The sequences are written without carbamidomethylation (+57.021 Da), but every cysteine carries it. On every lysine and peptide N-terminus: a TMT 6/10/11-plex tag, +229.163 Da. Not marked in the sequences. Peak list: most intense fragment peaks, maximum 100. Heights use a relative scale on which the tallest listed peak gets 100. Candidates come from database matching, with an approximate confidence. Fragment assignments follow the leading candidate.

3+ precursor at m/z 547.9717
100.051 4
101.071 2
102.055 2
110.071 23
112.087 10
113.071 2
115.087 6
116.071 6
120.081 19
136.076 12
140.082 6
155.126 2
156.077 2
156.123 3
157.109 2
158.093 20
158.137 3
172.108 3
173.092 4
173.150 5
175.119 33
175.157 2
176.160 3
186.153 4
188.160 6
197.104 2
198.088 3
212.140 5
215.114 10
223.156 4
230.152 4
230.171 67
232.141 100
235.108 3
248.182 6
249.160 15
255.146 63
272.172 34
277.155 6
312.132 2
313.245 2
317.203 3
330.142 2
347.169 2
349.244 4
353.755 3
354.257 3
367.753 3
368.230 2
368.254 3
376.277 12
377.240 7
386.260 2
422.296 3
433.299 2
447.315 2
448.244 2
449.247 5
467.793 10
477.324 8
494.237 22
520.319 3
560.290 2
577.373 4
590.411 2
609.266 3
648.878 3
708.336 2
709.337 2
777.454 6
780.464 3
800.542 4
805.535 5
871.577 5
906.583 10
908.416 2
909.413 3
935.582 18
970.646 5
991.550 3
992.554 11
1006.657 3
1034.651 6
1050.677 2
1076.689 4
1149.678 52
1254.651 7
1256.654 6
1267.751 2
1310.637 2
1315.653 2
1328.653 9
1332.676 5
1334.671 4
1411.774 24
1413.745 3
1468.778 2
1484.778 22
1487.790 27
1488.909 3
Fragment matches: 102.055 (imm. E), 112.087 (imm. R-NH3), 120.081 (imm. F), 157.109 (y_1-H2O), 158.093 (y_1-NH3), 175.119 (y_1), 215.114 (y_2-NH3), 230.171 (tag ion), 232.141 (y_2), 330.142 (y_3-NH3), 347.169 (y_3), 349.244 (a_1), 367.753 (b_2^2+), 377.240 (b_1), 467.793 (b_4^2+), 494.237 (y_4), 609.266 (y_5), 708.336 (y_6), 805.535 (b_3), 908.416 (y_8)
Candidates, best first:
- FKAEVDFDGR | 0.99
Modifications: only the fixed ones
Calculated mass: 1640.8928 Da
Explained intensity: 37%
Bond coverage: 9 of 9
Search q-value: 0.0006
Protein: Proton-coupled zinc antiporter SLC30A9, mitochondrial (SLC30A9, Q6PML9)
Location: 490-499
Taxon: Homo sapiens
Precursor neutral mass: 1640.893 Da

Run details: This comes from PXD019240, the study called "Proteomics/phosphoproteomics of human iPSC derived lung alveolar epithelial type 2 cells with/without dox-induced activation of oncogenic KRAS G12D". The sample is from Homo sapiens. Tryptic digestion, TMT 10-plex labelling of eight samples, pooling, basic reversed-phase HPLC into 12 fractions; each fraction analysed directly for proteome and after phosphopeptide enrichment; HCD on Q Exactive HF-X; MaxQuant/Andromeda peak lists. Conditions of this sample: strain: iPSC line with NKX2-1 GFP and SFTPC tdTomato reporters; material: iPSC-derived alveolar epithelial type 2 cells; genotype: doxycycline-inducible KRAS G12D in AAVS1; extract: whole proteome; tmt mix: doxycycline vs vehicle. Digest: trypsin. MS/MS acquired on Q Exactive HF-X. Fragment peaks have been charge-reduced to 1+ wherever their charge could be determined.